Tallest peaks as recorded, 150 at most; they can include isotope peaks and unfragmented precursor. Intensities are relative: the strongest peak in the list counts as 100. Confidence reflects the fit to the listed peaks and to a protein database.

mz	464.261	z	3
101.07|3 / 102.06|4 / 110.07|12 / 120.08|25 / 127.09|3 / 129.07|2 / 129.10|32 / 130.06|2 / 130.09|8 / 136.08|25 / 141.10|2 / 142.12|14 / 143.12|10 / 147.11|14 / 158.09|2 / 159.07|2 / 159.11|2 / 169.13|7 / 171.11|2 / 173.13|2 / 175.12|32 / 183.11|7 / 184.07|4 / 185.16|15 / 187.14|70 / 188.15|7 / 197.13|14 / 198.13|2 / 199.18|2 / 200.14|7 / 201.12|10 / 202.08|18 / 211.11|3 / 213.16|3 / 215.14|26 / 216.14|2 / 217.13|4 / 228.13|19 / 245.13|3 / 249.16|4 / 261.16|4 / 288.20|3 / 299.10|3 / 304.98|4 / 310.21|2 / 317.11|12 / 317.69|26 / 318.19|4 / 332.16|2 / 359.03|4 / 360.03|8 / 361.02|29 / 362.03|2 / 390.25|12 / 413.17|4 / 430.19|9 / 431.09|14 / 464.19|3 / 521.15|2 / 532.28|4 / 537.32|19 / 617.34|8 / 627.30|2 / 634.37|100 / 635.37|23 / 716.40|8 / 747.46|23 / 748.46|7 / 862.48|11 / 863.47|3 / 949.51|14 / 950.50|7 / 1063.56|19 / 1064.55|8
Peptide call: ITLNSDIPFSKR
Confidence: 0.99
Mods: none; Chemical formula: C62H103N17O19; Calculated mass: 1389.7616 Da; Explained intensity: 63%; Bond coverage: 8 of 11; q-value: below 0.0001; Protein match: Large ribosomal subunit protein eL22 (DPMN_129218, A0A9D4K0B8); Position in protein: 76-87; Protein's organism: Dreissena polymorpha; Precursor neutral mass: 1389.761 Da
Peak annotations:
imm(F): 120.08
y1-NH3: 158.09
y1: 175.12
internal-NS-H2O: 184.07
a2: 187.14
a2 iso1: 188.15
b2-H2O: 197.13
internal-LN-CO: 200.14
internal-NS: 202.08
b2: 215.14
internal-SK: 216.14
internal-PF-CO: 217.13
internal-LN: 228.13
internal-PF: 245.13
internal-NSD-H2O: 299.10
b3-H2O: 310.21
internal-NSD: 317.11
y5++: 317.69
y5++ iso1: 318.19
internal-PFS: 332.16
y3: 390.25
internal-LNSD: 430.19
y9++: 532.28
y5-NH3: 617.34
b6-NH3: 627.30
y5: 634.37
y5 iso1: 635.37
y6: 747.46
y6 iso1: 748.46
y7: 862.48
y7 iso1: 863.47
y8: 949.51
y8 iso1: 950.50
y9: 1063.56

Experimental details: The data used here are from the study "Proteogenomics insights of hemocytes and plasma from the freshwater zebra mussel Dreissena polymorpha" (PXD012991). This one is from Dreissena polymorpha. Proteins were cut into peptides with trypsin. For these measurements the instrument was Q Exactive.